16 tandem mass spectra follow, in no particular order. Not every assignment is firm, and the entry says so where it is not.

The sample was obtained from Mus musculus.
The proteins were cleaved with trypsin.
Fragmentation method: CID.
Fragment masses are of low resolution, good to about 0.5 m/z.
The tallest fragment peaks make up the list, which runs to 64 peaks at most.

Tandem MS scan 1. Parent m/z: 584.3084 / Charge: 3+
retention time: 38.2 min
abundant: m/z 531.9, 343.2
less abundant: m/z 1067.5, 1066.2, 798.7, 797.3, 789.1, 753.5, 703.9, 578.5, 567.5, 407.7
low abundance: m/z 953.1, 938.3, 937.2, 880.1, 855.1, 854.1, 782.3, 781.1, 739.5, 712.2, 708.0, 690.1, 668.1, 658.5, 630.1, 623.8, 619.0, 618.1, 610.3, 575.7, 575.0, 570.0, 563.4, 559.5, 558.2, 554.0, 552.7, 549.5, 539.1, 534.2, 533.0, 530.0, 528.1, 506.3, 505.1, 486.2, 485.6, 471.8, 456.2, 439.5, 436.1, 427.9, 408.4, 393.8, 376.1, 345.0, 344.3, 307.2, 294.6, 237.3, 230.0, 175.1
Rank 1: [+229.1629]-SRPDEGVYIC[+57.0215]VAR - 99%
Peak labels: 343.2 -> b4 2+; 407.7 -> b5 2+; 436.1 -> b6 2+; 485.6 -> b7 2+; 505.1 -> y4; 506.3 -> y4 iso1; 567.5 -> b8 2+; 570.0 -> b3; 578.5 -> precursor-H2O 3+; 618.1 -> y5; 619.0 -> y5 iso1; 623.8 -> b9 2+; 703.9 -> b10 2+; 753.5 -> b11 2+; 781.1 -> y6; 782.3 -> y6 iso1; 789.1 -> b12 2+; 797.3 -> b5-NH3; 937.2 -> y8; 1066.2 -> y9

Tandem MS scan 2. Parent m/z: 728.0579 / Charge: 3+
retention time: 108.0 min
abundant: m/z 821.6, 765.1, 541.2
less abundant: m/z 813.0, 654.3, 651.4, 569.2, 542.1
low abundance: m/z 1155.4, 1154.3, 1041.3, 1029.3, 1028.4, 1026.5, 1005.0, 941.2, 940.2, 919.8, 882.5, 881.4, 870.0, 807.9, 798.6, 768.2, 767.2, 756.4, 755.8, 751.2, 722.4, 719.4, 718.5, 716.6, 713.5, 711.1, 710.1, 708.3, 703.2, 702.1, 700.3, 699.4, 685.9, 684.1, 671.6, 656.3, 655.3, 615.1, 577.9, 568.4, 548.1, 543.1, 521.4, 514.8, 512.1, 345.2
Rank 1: [+229.1629]-DEDSTYTLFNLIPVGLR - 99%
Peak labels: 541.2 -> y5; 542.1 -> y5 iso1; 569.2 -> b8-H2O 2+ or b8-NH3 2+; 577.9 -> b8 2+; 651.4 -> b9 2+; 654.3 -> y6; 655.3 -> y6 iso1; 708.3 -> b10 2+; 765.1 -> b11 2+; 767.2 -> y7; 768.2 -> y7 iso1; 821.6 -> b12 2+; 881.4 -> y8; 882.5 -> y8 iso1; 940.2 -> b6; 941.2 -> b6 iso1; 1028.4 -> y9; 1029.3 -> y9 iso1; 1154.3 -> b8; 1155.4 -> b8 iso1

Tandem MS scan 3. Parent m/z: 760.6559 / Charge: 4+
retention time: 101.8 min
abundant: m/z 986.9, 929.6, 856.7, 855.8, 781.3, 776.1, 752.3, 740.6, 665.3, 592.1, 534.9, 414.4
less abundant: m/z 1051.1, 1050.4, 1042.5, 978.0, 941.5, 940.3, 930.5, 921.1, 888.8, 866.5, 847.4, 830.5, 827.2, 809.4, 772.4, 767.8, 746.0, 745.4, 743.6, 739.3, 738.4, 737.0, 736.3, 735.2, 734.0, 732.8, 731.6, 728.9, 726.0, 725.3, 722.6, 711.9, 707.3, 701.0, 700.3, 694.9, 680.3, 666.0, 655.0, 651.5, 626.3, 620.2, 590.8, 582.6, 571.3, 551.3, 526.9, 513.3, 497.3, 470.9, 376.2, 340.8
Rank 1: [+229.1629]-LAHEFLQNFC[+57.0215]AGNQQNQALLHK[+229.1629] - 99%
Peak labels: 340.8 -> b4 2+; 376.2 -> y1; 414.4 -> b2 or b5 2+; 470.9 -> b6 2+; 513.3 -> y2; 534.9 -> b7 2+; 551.3 -> b3; 592.1 -> b8 2+; 626.3 -> y3; 655.0 -> y9 2+; 665.3 -> b9 2+; 680.3 -> b4; 738.4 -> y17 3+; 740.6 -> y11 2+; 745.4 -> b10 2+; 776.1 -> y12 2+; 781.3 -> b11 2+; 809.4 -> b12 2+ or b5-H2O; 855.8 -> y13 2+; 866.5 -> b13 2+; 929.6 -> y14 2+; 986.9 -> y15 2+

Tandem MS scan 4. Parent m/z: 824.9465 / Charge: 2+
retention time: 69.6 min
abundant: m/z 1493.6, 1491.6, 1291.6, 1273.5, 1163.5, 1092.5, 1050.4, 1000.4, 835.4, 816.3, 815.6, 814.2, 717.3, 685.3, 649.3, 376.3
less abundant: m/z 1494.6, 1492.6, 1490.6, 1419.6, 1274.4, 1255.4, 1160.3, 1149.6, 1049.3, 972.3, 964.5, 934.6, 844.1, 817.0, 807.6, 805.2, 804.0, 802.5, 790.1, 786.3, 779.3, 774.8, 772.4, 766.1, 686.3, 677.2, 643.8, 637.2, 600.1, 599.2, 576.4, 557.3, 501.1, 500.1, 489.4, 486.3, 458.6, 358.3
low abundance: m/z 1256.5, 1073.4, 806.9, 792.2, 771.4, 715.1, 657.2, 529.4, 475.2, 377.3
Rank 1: [+229.1629]-QQAQEWC[+57.0215]IK[+229.1629] - 99%
Peak labels: 358.3 -> b1 or y1-H2O; 376.3 -> y1; 377.3 -> y1 iso1; 486.3 -> b2; 489.4 -> y2; 529.4 -> a3; 557.3 -> b3; 649.3 -> y3; 657.2 -> a4; 685.3 -> b4; 686.3 -> b4 iso1; 786.3 -> a5; 814.2 -> b5; 816.3 -> precursor-H2O 2+; 835.4 -> y4; 964.5 -> y5; 1000.4 -> b6; 1092.5 -> y6; 1160.3 -> b7; 1163.5 -> y7; 1255.4 -> b8-H2O; 1273.5 -> b8; 1274.4 -> b8 iso1; 1291.6 -> y8

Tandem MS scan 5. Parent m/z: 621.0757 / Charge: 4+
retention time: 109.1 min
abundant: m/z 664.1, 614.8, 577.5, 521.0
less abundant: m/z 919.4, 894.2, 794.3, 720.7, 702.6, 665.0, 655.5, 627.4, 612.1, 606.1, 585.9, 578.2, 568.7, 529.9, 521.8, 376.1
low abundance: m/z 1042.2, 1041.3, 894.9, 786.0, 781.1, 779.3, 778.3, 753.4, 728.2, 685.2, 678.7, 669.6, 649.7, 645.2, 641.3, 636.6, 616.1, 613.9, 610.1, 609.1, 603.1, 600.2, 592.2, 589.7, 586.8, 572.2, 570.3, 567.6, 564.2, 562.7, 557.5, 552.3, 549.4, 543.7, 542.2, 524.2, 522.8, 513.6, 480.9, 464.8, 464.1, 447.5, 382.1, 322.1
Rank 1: [+229.1629]-SDTTFLFLVGQDDHNWK[+229.1629] - 99%
Peak labels: 376.1 -> y1; 521.0 -> b7 2+; 529.9 -> y11 3+; 568.7 -> b8-H2O 2+; 577.5 -> b8 2+; 614.8 -> y8 2+; 616.1 -> b4-H2O; 627.4 -> b9 2+; 664.1 -> y9 2+; 720.7 -> y10 2+; 781.1 -> b5; 794.3 -> y11 2+; 894.2 -> b6 or b14-H2O 2+; 1041.3 -> b7; 1042.2 -> b7 iso1

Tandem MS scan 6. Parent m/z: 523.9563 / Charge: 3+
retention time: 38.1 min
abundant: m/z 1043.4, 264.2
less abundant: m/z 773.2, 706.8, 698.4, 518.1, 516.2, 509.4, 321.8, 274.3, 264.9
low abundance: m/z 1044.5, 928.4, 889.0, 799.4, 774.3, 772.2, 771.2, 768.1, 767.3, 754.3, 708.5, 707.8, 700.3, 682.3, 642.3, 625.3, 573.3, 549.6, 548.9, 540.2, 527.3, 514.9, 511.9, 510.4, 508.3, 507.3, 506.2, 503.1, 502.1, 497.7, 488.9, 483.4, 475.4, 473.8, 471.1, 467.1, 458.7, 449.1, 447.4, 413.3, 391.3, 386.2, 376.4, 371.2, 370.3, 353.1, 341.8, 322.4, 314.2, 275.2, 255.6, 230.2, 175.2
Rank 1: [+229.1629]-ANTPSVEDPVRR - 99%
Peak labels: 175.2 -> y1; 264.2 -> y4 2+; 321.8 -> y5 2+; 413.3 -> y3-NH3; 509.4 -> y4-H2O; 510.4 -> y4-H2O iso1; 516.2 -> b3; 518.1 -> precursor-H2O 3+; 527.3 -> y4; 625.3 -> y5-NH3; 642.3 -> y5; 682.3 -> b5-H2O; 698.4 -> b11 2+; 700.3 -> b5; 799.4 -> b6; 928.4 -> b7; 1043.4 -> b8; 1044.5 -> b8 iso1

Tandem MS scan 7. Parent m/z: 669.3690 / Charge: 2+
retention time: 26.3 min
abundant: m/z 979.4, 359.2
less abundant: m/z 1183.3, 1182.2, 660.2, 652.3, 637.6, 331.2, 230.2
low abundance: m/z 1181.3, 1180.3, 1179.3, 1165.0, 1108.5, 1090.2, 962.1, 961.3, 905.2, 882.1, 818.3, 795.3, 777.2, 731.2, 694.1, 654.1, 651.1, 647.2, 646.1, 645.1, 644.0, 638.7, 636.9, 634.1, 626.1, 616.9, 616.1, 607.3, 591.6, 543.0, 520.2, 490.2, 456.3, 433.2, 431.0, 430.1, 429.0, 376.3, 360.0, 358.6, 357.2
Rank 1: [+229.1629]-EPSTSSSGK[+229.1629] - 99%
Peak labels: 331.2 -> a1; 359.2 -> b1; 360.0 -> b1 iso1; 376.3 -> y1; 433.2 -> y2; 490.2 -> y8 2+; 520.2 -> y3; 607.3 -> y4; 644.0 -> b4; 645.1 -> b4 iso1; 660.2 -> precursor-H2O 2+; 694.1 -> y5; 731.2 -> b5; 795.3 -> y6; 818.3 -> b6; 961.3 -> y8-H2O; 979.4 -> y8

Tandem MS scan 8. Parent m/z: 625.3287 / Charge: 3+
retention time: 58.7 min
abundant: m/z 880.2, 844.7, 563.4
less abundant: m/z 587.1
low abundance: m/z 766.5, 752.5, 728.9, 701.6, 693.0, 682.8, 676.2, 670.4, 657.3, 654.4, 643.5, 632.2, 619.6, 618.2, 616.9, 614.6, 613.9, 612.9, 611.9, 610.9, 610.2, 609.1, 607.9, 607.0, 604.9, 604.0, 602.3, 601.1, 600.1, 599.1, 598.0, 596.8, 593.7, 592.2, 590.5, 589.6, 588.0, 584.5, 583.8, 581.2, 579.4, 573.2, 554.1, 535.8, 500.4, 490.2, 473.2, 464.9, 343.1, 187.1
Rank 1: [+229.1629]-TAAANAAAGAAENAFRAP - 90%
Peak labels: 187.1 -> y2; 343.1 -> y3; 490.2 -> y4; 500.4 -> b10 2+; 535.8 -> b11 2+; 573.2 -> y12 2+; 587.1 -> b17 3+; 766.5 -> b15 2+; 844.7 -> b16 2+; 880.2 -> b17 2+

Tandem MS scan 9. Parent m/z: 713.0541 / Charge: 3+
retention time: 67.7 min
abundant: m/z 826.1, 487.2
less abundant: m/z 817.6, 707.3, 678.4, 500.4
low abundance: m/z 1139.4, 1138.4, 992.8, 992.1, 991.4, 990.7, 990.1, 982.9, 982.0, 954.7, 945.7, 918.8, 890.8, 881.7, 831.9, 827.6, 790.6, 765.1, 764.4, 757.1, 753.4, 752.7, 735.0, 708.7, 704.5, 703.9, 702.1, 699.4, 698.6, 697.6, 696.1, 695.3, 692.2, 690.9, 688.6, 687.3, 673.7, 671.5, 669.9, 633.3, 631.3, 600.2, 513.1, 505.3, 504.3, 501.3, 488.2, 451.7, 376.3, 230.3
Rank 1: [+229.1629]-AADLRQDFNLMEQK[+229.1629] - 99%
Peak labels: 376.3 -> y1; 487.2 -> b3; 488.2 -> b3 iso1; 500.4 -> b7 2+; 504.3 -> y2; 505.3 -> y2 iso1; 631.3 -> b9 2+; 633.3 -> y3; 678.4 -> b10-H2O 2+; 687.3 -> b10 2+; 707.3 -> precursor-H2O 3+; 752.7 -> b11 2+; 764.4 -> y4; 817.6 -> b12 2+ or y11-NH3 2+; 826.1 -> y11 2+; 991.4 -> y6

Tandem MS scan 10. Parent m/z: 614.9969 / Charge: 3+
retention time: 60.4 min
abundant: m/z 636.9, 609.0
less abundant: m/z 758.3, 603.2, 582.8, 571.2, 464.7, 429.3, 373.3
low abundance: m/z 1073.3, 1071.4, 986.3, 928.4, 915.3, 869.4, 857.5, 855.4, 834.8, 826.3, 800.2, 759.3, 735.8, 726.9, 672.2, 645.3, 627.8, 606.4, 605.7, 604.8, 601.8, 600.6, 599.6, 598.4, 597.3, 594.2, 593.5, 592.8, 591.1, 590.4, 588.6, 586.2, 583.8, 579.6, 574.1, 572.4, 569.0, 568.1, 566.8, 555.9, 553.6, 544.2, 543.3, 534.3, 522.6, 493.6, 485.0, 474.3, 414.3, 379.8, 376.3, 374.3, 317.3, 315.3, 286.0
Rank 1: [+229.1629]-NDSVIVADQTPTPTR - 99%
Peak labels: 373.3 -> y3; 374.3 -> y3 iso1; 429.3 -> b6 2+; 464.7 -> b7 2+; 493.6 -> y9 2+; 543.3 -> y10 2+; 571.2 -> y5; 572.4 -> y5 iso1; 586.2 -> b9 2+; 609.0 -> precursor-H2O 3+; 636.9 -> b10 2+; 645.3 -> b4; 672.2 -> y6; 726.9 -> b12-H2O 2+; 735.8 -> b12 2+; 758.3 -> b5; 759.3 -> b5 iso1; 834.8 -> b14 2+; 857.5 -> b6; 915.3 -> y8; 928.4 -> b7

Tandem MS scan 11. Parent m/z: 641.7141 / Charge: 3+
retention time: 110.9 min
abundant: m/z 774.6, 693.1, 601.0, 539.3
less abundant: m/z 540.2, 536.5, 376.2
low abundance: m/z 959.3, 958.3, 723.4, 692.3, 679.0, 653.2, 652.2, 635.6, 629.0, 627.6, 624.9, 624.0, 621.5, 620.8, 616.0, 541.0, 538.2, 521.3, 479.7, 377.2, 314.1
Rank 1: [+229.1629]-LEMLEIIEAIYK[+229.1629] - 99%
Peak labels: 376.2 -> y1; 377.2 -> y1 iso1; 521.3 -> y2-H2O; 536.5 -> b7 2+; 539.3 -> y2; 540.2 -> y2 iso1; 601.0 -> b8 2+; 693.1 -> b10 2+; 723.4 -> y4; 774.6 -> b11 2+; 958.3 -> b6; 959.3 -> b6 iso1

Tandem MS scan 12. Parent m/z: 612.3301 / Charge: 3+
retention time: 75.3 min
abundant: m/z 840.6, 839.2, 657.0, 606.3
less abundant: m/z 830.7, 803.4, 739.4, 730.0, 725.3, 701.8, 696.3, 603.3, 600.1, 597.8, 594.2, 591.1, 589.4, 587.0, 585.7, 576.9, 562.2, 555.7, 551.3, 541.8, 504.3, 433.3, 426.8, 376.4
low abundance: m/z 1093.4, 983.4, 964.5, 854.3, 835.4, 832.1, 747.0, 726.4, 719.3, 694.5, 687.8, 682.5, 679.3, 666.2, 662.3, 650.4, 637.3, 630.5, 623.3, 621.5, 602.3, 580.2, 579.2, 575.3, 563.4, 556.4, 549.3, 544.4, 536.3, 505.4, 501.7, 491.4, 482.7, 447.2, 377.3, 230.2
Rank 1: [+229.1629]-FTAFREEYEGK[+229.1629] - 99%
Peak labels: 376.4 -> y1; 426.8 -> b5 2+; 433.3 -> y2; 491.4 -> b6 2+; 549.3 -> b3; 555.7 -> b7 2+; 562.2 -> y3; 563.4 -> y3 iso1; 606.3 -> precursor-H2O 3+; 637.3 -> b8 2+; 696.3 -> b4; 701.8 -> b9 2+; 725.3 -> y4; 726.4 -> y4 iso1; 730.0 -> y10 2+; 854.3 -> y5; 983.4 -> y6

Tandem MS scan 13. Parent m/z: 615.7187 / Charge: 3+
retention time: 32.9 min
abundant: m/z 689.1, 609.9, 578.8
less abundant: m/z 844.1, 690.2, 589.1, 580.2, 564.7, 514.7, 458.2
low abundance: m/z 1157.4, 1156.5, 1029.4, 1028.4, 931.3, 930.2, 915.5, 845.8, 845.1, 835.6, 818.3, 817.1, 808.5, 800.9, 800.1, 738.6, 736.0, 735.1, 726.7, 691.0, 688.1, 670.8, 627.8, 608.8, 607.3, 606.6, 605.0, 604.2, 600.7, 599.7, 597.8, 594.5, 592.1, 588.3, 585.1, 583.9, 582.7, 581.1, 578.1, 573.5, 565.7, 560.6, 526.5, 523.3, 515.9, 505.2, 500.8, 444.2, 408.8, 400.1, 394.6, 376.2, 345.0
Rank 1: [+229.1629]-K[+229.1629]TQVLQPSEK[+229.1629] - 99%
Peak labels: 376.2 -> y1; 458.2 -> b4 2+; 505.2 -> y2; 514.7 -> b5 2+; 578.8 -> b6 2+; 592.1 -> y3; 609.9 -> precursor-H2O 3+; 670.8 -> b8 2+; 689.1 -> y4; 690.2 -> y4 iso1; 735.1 -> b9 2+; 817.1 -> y5; 930.2 -> y6; 931.3 -> y6 iso1; 1028.4 -> b5; 1156.5 -> b6

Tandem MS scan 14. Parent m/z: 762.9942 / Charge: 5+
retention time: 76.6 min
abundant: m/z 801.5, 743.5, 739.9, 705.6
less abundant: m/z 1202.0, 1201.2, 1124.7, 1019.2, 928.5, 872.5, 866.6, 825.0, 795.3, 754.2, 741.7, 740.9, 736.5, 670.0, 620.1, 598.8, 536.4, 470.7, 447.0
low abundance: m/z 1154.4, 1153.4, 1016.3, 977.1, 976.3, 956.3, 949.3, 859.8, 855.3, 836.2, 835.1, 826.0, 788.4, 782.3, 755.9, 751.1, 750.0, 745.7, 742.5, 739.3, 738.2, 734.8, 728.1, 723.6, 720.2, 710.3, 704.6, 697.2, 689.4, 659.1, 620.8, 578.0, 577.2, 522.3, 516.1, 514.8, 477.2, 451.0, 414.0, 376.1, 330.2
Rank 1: [+229.1629]-K[+229.1629]AEAAAAPAVAPGPAQPGHVS[+79.9663]PTPATTS[+79.9663]PGEK[+229.1629] - 40%; else [+229.1629]-K[+229.1629]AEAAAAPAVAPGPAQPGHVSPT[+79.9663]PATTS[+79.9663]PGEK[+229.1629] - 35%
Peak labels for the leading candidate: 376.1 -> y1; 536.4 -> b7 2+; 598.8 -> y9 2+; 670.0 -> b10 2+; 705.6 -> b11 2+; 743.5 -> precursor-H3PO4 5+; 754.2 -> b12 2+; 801.5 -> y21 3+; 866.6 -> b15 2+; 872.5 -> b23 3+ or b24-H3PO4 3+; 1019.2 -> b28-H3PO4 3+ or y30-H3PO4 3+; 1124.7 -> y19 2+; 1202.0 -> y21 2+

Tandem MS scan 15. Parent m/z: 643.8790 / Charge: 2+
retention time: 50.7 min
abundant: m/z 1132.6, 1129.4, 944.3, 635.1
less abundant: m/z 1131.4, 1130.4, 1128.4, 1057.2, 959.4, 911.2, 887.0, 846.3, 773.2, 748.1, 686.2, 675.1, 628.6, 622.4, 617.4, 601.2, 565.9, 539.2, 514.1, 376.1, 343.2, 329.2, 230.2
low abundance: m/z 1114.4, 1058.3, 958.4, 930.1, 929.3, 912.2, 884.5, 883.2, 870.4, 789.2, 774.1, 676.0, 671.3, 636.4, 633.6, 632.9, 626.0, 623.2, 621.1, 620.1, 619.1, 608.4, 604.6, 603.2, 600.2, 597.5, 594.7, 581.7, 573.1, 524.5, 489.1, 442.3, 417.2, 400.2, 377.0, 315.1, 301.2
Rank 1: [+229.1629]-LGNSFYK[+229.1629] - 99%
Peak labels: 315.1 -> a1; 343.2 -> b1; 376.1 -> y1; 377.0 -> y1 iso1; 400.2 -> b2; 514.1 -> b3; 539.2 -> y2; 601.2 -> b4; 686.2 -> y3; 748.1 -> b5; 773.2 -> y4; 774.1 -> y4 iso1; 870.4 -> y5-NH3; 911.2 -> b6; 912.2 -> b6 iso1; 944.3 -> y6

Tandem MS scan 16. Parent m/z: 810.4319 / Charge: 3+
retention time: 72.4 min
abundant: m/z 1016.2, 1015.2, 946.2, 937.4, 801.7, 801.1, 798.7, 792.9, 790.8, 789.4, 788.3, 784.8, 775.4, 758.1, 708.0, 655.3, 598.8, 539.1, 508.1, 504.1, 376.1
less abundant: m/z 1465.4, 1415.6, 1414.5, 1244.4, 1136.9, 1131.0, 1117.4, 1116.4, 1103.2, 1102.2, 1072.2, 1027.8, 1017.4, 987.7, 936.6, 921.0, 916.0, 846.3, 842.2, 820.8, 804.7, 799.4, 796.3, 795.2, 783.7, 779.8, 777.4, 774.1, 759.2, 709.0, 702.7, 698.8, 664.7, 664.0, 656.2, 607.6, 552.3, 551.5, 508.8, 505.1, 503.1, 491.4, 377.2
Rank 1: [+229.1629]-ILASC[+57.0215]PQQSLSPESYYK[+229.1629] - 99%
Peak labels: 376.1 -> y1; 508.1 -> y6 2+; 539.1 -> y2; 551.5 -> y7 2+; 598.8 -> b9-H2O 2+; 607.6 -> b9 2+; 655.3 -> b10-H2O 2+; 664.7 -> b10 2+; 698.8 -> b11-H2O 2+; 708.0 -> b11 2+; 774.1 -> b5; 779.8 -> y11 2+; 789.4 -> y4; 820.8 -> b13 2+; 946.2 -> b15 2+; 987.7 -> y15 2+; 1015.2 -> y6; 1016.2 -> y6 iso1; 1027.8 -> b16 2+; 1102.2 -> y7; 1103.2 -> y7 iso1; 1414.5 -> b11; 1415.6 -> b11 iso1